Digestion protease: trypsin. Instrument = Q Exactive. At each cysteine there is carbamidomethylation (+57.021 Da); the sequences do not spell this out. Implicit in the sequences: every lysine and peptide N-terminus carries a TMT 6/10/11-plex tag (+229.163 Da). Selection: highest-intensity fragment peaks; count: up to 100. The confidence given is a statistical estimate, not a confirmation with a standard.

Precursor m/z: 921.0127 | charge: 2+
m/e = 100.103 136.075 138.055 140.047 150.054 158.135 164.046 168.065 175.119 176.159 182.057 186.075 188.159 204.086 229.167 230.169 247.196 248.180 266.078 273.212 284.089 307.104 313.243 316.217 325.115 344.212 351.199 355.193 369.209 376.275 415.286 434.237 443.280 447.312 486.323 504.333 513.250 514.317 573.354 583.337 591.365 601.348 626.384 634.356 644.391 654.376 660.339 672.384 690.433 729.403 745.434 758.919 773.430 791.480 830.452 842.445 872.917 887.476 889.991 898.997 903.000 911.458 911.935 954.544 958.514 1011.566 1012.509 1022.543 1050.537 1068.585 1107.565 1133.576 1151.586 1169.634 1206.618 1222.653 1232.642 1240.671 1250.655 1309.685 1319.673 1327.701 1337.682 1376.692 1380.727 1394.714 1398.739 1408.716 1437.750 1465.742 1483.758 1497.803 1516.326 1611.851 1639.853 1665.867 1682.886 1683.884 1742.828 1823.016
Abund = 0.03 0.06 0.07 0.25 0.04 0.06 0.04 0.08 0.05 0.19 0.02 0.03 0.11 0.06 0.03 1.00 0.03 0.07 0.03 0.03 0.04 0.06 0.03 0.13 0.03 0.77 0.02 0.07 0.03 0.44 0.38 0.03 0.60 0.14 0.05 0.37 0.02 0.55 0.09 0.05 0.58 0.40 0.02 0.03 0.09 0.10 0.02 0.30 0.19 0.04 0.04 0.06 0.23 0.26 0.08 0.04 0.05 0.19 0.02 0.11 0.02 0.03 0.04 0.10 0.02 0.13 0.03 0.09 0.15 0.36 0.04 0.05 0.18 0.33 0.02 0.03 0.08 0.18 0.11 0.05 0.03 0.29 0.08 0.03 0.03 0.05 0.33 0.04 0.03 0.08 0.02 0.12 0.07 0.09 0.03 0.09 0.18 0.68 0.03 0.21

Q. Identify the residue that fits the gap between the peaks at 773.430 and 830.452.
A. The gap equals 57.022 and corresponds to glycine (G), which has a residue mass of 57.021.

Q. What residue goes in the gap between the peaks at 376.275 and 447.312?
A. The match is alanine (A): gap 71.037, residue mass 71.037.

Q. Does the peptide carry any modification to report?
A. No, nothing to report.

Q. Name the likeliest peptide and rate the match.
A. NVASATGGYTVSGAK (firm)

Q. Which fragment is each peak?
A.
| m/z | ion |
|---|---|
| 136.075 | Y immonium |
| 230.169 | intact tag |
| 316.217 | a1 |
| 344.212 | b1 |
| 376.275 | y1 |
| 415.286 | a2 |
| 443.280 | b2 |
| 447.312 | y2 |
| 486.323 | a3 |
| 504.333 | y3 |
| 514.317 | b3 |
| 573.354 | y4-H2O |
| 583.337 | b4-H2O |
| 591.365 | y4 |
| 601.348 | b4 |
| 644.391 | a5 |
| 654.376 | b5-H2O |
| 672.384 | b5 |
| 690.433 | y5 |
| 745.434 | a6 |
| 773.430 | b6 |
| 791.480 | y6 |
| 830.452 | b7 |
| 887.476 | b8 |
| 954.544 | y7 |
| 1011.566 | y8 |
| 1022.543 | a9 |
| 1050.537 | b9 |
| 1068.585 | y9 |
| 1133.576 | b10-H2O |
| 1151.586 | b10 |
| 1169.634 | y10 |
| 1222.653 | y11-H2O |
| 1232.642 | b11-H2O |
| 1240.671 | y11 |
| 1250.655 | b11 |
| 1309.685 | y12-H2O |
| 1319.673 | b12-H2O |
| 1327.701 | y12 |
| 1337.682 | b12 |
| 1376.692 | b13-H2O |
| 1380.727 | y13-H2O |
| 1394.714 | b13 |
| 1398.739 | y13 |
| 1437.750 | a14 |
| 1465.742 | b14 |
| 1497.803 | y14 |

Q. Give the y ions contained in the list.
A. y1, y2, y3, y4, y5, y6, y7, y8, y9, y10, y11, y12, y13 and y14.

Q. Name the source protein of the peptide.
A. Mitochondrial import receptor subunit TOM22 homolog (NEMVEDRAFT_v1g126388, A7SPU1), residues 24 to 38.